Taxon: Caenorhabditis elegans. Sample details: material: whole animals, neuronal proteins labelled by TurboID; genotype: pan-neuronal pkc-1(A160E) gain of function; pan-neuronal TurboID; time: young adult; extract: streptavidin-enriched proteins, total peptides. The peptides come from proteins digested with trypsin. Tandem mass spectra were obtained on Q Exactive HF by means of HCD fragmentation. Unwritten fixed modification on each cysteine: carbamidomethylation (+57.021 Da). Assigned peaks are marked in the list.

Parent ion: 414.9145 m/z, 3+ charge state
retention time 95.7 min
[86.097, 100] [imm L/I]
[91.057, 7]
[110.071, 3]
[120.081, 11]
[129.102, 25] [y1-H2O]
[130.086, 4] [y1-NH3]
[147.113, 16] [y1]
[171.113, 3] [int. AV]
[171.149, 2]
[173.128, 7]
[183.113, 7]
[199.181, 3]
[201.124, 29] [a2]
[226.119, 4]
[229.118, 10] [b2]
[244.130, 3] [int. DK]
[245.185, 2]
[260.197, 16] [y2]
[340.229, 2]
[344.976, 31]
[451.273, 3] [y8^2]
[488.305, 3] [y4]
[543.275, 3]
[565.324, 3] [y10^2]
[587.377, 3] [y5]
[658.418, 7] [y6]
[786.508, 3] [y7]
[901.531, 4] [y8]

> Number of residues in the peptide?
The peptide has 11 residues.

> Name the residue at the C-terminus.
K = lysine.

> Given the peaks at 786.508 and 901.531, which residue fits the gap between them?
gap=115.023; residue=aspartate (D); residue mass=115.027

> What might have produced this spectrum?
1. IDIDKAVVELK [almost certain]